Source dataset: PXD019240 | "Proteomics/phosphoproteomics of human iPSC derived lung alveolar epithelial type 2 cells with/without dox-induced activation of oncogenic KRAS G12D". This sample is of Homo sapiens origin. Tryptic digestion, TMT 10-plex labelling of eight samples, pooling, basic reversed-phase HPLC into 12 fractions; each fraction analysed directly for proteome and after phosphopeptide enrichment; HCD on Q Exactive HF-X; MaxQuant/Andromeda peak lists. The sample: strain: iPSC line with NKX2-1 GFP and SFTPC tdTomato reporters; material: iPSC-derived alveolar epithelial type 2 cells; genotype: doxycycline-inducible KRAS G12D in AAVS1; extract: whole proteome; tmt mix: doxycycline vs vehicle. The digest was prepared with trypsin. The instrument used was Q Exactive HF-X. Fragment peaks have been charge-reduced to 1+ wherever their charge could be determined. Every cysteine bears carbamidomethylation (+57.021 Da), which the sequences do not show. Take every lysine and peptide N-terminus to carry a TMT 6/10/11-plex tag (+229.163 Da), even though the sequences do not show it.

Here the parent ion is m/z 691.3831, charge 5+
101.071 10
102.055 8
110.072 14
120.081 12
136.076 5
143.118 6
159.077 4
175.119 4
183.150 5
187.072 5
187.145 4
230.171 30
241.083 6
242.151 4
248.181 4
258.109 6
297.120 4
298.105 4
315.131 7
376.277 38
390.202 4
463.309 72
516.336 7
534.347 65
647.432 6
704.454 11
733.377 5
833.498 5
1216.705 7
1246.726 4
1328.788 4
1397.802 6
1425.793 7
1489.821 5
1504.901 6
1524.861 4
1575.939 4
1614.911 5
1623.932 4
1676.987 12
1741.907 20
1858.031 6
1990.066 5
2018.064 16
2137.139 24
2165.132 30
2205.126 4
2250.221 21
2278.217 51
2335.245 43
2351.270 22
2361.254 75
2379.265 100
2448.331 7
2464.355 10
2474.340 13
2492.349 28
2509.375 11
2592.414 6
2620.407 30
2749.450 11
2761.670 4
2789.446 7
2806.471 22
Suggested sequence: CLTEVGKATGRPECFLTIQEGLASK
Probability: 99%
Not ruled out: -
Calculated monoisotopic mass: 3451.8776 Da
Precursor error: +0.4 ppm
Cleavages seen: 15 of 24
Neutral mass: 3451.879 Da
Stretches of unproven order: L2-E4, V5-K7, A8-E13
Ions assigned: 101.071 immonium Q, 102.055 immonium E, 120.081 immonium F, 159.077 int. TG, 187.072 int. EG, 230.171 cleaved tag, 242.151 int. IQ, 258.109 int. QE, 297.120 int. QEG-H2O, 315.131 int. QEG, 376.277 y1, 390.202 b1, 463.309 y2, 516.336 y3-H2O, 534.347 y3, 647.432 y4, 704.454 y5, 733.377 b4, 833.498 y6, 1246.726 b7, 1614.911 b11-NH3, 1858.031 b13, 1990.066 a14, 2018.064 b14, 2137.139 a15, 2165.132 b15, 2250.221 a16, 2278.217 b16, 2351.270 a17, 2361.254 b17-H2O, 2379.265 b17, 2464.355 a18, 2474.340 b18-H2O, 2492.349 b18, 2592.414 a19, 2620.407 b19, 2749.450 b20, 2789.446 b21-NH3, 2806.471 b21